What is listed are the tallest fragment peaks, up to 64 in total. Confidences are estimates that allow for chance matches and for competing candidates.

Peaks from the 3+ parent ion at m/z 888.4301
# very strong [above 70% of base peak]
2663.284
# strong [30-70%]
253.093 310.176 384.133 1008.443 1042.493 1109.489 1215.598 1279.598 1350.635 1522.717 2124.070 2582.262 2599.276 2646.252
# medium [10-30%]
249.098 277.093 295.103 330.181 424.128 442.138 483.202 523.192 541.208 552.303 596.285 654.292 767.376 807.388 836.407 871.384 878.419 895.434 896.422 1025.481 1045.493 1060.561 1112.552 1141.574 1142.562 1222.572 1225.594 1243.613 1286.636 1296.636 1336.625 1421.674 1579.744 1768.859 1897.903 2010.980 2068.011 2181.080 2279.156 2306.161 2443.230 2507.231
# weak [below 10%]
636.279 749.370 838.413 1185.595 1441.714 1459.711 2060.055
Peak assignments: nothing assigned
Candidate peptides: not identified

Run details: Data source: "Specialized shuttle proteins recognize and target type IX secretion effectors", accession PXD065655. The sample material stems from Flavobacterium johnsoniae. Cells cross-linked with DSSO, lysed in DDM, anti-GFP agarose pull-down, short SDS-PAGE stacking, in-gel trypsin digest; nanoLC C18 50 cm, Q Exactive Plus, data-dependent top-10 HCD, label-free quantification. Conditions of this sample: strain: CJ1827 (streptomycin-resistant derivative of ATCC 17061); material: cell lysate; medium: Casitone Yeast Extract (CYE); extract: anti-GFP co-immunoprecipitation after DSSO cross-linking. Digestion: trypsin. What were the spectra measured on? Q Exactive Plus. Note that fragments of known charge are reported as if singly charged.